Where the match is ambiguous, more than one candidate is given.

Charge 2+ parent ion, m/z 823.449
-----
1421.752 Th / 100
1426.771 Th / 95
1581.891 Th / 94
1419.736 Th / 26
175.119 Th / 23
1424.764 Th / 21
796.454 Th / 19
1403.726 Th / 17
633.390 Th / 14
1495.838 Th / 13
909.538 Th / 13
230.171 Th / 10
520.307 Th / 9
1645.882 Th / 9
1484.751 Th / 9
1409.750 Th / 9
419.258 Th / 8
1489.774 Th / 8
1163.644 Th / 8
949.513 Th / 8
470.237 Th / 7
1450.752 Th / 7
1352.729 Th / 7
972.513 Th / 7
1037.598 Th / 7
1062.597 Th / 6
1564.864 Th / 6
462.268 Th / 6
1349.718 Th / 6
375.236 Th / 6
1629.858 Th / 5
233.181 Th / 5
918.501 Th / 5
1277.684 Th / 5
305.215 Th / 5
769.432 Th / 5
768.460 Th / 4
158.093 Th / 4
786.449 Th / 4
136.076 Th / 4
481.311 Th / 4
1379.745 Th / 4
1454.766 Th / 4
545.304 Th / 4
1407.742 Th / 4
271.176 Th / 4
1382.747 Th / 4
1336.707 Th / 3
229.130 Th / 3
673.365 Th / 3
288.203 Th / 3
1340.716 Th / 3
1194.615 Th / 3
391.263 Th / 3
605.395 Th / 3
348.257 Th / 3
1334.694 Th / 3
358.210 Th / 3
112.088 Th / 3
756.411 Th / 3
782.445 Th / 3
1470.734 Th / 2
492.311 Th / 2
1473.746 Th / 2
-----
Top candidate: [TMTpro]-NTLYLQM[Oxidation]SSLR
Assignment confidence: confident, 99%
Other contenders: none close
Mods: a TMTpro tag on the N-terminus and oxidation on M7
Chemical formula: C65[13C]7H121N17[15N]2O22S
Calculated mass: 1644.8830 Da
Intensity explained: 26%
Cleavages seen: 10 of 10
Protein: Immunoglobulin heavy variable 3-64D (IGHV3-64D, A0A0J9YX35)
Protein positions: 96-106
Order taken from the database: none
Peak assignments:
- 112.088: imm(R-NH3)
- 136.076: imm(Y)
- 158.093: y(1)-NH3
- 175.119: y(1)
- 271.176: y(2)-NH3
- 288.203: y(2)
- 305.215: cleaved tag
- 358.210: y(3)-NH3
- 375.236: y(3)
- 391.263: a(1)
- 419.258: b(1)
- 462.268: y(4)
- 492.311: a(2)
- 520.307: b(2)
- 545.304: y(5)-CH4SO
- 605.395: a(3)
- 633.390: b(3)
- 673.365: y(6)-CH4SO
- 768.460: a(4)
- 786.449: y(7)-CH4SO
- 796.454: b(4)
- 909.538: b(5)
- 949.513: y(8)-CH4SO
- 1037.598: b(6)
- 1062.597: y(9)-CH4SO
- 1163.644: y(10)-CH4SO
- 1454.766: b(10)-NH3

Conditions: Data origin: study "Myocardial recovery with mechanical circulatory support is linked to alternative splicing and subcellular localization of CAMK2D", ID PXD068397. Sample organism: Homo sapiens. Digestion was done with trypsin. Spectra were acquired on Q Exactive HF-X. Fragments with a clear isotope pattern were recalculated as singly charged ions.